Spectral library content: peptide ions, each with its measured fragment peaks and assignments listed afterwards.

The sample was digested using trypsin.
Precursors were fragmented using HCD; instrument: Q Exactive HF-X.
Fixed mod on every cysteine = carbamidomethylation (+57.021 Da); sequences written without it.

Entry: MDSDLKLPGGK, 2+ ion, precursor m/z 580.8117
<pre>
322.19, 1.000
209.11, 0.377
435.28, 0.337
373.29, 0.333
358.21, 0.257 = y4
689.43, 0.164
147.11, 0.117 = y1
590.36, 0.115
247.08, 0.111 = b2
457.78, 0.110 = y9^2
104.05, 0.108 = M immonium
129.10, 0.107 = y1-18
471.30, 0.097 = y5
515.29, 0.077 = y10^2
546.35, 0.072
392.23, 0.069
599.40, 0.068 = y6
407.28, 0.067
914.54, 0.066 = y9
510.35, 0.059
712.48, 0.056 = y7
219.08, 0.056 = a2
342.13, 0.054
1029.57, 0.052 = y10
802.52, 0.051
453.29, 0.051
213.09, 0.050
201.07, 0.047
563.38, 0.046
449.14, 0.043 = b4
477.27, 0.041
102.06, 0.040
702.40, 0.040
672.37, 0.039
185.09, 0.039
803.40, 0.037
902.52, 0.037
349.21, 0.037
261.16, 0.037 = y3
260.20, 0.034
</pre>
Estimated confidence: 99%